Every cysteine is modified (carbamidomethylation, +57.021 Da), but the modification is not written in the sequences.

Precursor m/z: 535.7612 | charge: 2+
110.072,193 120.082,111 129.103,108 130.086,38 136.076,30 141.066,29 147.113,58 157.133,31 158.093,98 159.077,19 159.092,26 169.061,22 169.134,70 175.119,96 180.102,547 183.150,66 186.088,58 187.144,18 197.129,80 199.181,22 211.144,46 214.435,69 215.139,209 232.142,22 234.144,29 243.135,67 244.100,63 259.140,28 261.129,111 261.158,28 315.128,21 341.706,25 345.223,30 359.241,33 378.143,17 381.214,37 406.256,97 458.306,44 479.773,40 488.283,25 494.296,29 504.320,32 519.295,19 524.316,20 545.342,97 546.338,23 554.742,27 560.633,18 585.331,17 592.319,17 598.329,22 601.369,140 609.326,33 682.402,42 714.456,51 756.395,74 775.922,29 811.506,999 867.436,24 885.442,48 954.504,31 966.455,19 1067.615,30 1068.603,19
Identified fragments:
imm F: 120.082
y1-H2O: 129.103
a2: 158.093
y6: 756.395
b2: 186.088
y1: 147.113
y7: 885.442
y1-NH3: 130.086
y3: 381.214
y5: 609.326
y2: 234.144
y4: 494.296
y7-H2O: 867.436
b2-NH3: 169.061
b3: 315.128
Peptide call: NAEFDLFSK (0.90)
Calculated monoisotopic mass: 1069.5080 Da; Precursor error: -0.2 ppm; Explained intensity: 17%; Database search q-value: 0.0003; Source protein: Glutathione peroxidase (gpx4b, A0A8M1N743); Position in protein: 118-126; Precursor neutral mass: 1069.508 Da; Specificity: one end was not made by the enzyme

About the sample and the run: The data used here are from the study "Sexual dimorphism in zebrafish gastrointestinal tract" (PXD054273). Biological source: Danio rerio. The sample: material: gastrointestinal tract. Enzyme used for proteolysis: trypsin. Data were collected with HCD fragmentation on Q Exactive HF.